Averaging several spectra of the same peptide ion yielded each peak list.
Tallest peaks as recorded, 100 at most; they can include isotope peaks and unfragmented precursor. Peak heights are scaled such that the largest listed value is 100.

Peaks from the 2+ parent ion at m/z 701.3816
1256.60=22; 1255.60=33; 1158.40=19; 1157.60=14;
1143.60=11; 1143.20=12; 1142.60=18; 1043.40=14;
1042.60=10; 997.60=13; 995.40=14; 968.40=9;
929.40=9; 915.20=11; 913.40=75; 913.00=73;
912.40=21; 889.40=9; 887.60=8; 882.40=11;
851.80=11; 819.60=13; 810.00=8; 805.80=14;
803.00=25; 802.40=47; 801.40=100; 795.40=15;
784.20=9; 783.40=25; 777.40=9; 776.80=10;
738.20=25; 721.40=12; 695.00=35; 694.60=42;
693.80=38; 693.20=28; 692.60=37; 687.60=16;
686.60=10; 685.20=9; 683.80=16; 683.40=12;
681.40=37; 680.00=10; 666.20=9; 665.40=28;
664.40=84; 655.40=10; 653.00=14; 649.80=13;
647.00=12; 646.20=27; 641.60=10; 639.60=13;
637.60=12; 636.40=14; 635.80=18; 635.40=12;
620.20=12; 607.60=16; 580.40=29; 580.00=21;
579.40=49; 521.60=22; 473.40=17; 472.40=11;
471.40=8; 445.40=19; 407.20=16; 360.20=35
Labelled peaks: 360.20 -> b3, 407.20 -> y3, 579.40 -> y10++, 635.80 -> y11++, 664.40 -> y6, 665.40 -> y6 isotope, 692.60 -> p-H2O++, 777.40 -> b7-H2O, 783.40 -> y7-H2O, 795.40 -> b7, 801.40 -> y7, 802.40 -> y7 isotope, 882.40 -> b8, 929.40 -> y8, 995.40 -> b9, 1042.60 -> y9, 1142.60 -> b10, 1157.60 -> y10, 1255.60 -> b11, 1256.60 -> b11 isotope
Shortlist:
- MLDLQHGSLFLK (0.99)
Molecular formula: C64H104N16O17S
Calculated mass: 1400.7486 Da
Intensity explained: 38%
Backbone bonds with an ion: 11 of 11
Protein match: L-lactate dehydrogenase B-A chain (ldhba, Q9PVK4)
Residues: 63-74

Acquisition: Sample source (organism): Danio rerio. Which fragmentation method? CID. Fragment tolerance: 0.5 m/z.